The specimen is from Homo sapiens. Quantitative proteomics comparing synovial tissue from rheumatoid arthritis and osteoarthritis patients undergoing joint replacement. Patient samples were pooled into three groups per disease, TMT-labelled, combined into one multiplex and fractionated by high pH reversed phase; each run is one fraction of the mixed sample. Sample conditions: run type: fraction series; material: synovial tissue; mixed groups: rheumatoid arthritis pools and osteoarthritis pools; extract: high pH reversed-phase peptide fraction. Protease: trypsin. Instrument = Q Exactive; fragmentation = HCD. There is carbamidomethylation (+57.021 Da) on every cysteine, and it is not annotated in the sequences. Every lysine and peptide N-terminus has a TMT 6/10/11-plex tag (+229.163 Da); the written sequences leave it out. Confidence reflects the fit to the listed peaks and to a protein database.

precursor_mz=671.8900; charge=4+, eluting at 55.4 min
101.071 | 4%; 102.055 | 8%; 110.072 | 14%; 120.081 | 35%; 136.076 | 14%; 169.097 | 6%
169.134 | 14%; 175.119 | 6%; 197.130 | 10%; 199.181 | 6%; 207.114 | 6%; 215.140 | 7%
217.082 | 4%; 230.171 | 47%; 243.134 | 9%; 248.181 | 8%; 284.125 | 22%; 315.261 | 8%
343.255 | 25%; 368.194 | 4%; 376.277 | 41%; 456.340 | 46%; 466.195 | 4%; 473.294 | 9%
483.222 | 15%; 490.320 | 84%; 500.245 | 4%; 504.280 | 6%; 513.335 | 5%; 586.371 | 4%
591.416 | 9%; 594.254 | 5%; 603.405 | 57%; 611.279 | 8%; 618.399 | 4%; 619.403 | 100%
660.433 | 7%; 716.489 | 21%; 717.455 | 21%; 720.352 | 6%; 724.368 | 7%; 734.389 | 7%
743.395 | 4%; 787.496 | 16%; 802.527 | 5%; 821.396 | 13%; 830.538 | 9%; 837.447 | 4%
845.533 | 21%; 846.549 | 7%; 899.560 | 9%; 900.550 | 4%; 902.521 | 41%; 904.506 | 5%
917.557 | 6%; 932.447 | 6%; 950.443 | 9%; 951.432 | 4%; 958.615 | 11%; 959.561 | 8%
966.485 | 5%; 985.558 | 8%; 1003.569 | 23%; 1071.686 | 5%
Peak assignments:
y1 +K	376.277
y2 +N	490.320
y3 +L	603.405
y4 +I	716.489
y5 +E	845.533
y6 +L	958.615
b1 +L	343.255
b2 +L	456.340
b3 +Y	619.403
b5 +PA	787.496
b6 +D	902.521
b7 +T	1003.569
y2-NH3	473.294
b7-H2O	985.558
a1	315.261
int(PA)	169.097
int(PV-CO)	169.134
int(PV)	197.130
int(LE-CO)	215.140
int(DT)	217.082
int(LE)	243.134
int(PAD)	284.125
int(PVGN)	368.194
int(PVGND)	483.222
int(PVGNDQ)	611.279
immonium Q	101.071
immonium E	102.055
immonium Y	136.076
cleaved tag	230.171
Leading candidate: LLYPADTPVGNDQLLEILNK
How sure: 0.99
Monoisotopic mass: 2683.5202 Da
Precursor mass error: +4.0 ppm
Explained intensity: 72%
Bonds covered: 12 of 19
Protein match: Periostin (POSTN, Q15063)
Taxon: Homo sapiens
Neutral mass: 2683.531 Da